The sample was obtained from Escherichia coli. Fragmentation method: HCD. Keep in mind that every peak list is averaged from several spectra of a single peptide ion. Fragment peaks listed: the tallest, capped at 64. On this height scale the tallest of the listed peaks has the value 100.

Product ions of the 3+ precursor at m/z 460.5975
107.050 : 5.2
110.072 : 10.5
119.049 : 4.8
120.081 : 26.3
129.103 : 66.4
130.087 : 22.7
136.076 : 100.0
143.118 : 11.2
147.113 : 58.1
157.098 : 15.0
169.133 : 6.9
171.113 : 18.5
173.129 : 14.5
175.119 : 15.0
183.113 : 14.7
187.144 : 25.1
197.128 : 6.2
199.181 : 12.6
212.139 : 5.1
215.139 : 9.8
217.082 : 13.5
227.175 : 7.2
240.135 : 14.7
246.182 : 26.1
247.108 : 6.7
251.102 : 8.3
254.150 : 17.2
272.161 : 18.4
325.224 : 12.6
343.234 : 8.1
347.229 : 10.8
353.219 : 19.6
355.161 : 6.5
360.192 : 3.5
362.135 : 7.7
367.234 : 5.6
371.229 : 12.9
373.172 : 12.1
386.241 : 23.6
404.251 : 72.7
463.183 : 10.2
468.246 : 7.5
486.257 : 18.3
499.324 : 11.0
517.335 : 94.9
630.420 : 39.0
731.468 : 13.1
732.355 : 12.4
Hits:
1. IGVTDYTILGTVK, 98%
Monoisotopic mass: 1378.7708 Da; Explained intensity: 81%; Bond coverage: 10 of 12; Source protein: Isoleucine--tRNA ligase (ileS, P00956); Location: 285-297; Organism: Escherichia coli
Peak identities:
| m/z | ion |
|---|---|
| 129.103 | y1-18 |
| 130.087 | y1-17 |
| 136.076 | immonium Y |
| 143.118 | a2 |
| 147.113 | y1 |
| 157.098 | internal-GV |
| 171.113 | b2 |
| 187.144 | internal-TI-28 |
| 197.128 | internal-TI-18 |
| 199.181 | internal-IL-28 |
| 215.139 | internal-TI |
| 217.082 | internal-TD |
| 227.175 | internal-IL |
| 246.182 | y2 |
| 254.150 | internal-LGT-18 |
| 272.161 | internal-LGT |
| 343.234 | a4 |
| 347.229 | y3 |
| 353.219 | b4-18 |
| 371.229 | b4 |
| 373.172 | internal-GVTD |
| 386.241 | y4-18 |
| 404.251 | y4 |
| 468.246 | b5-18 |
| 486.257 | b5 |
| 499.324 | y5-18 |
| 517.335 | y5 |
| 630.420 | y6 |
| 731.468 | y7 |
| 732.355 | b7-18 |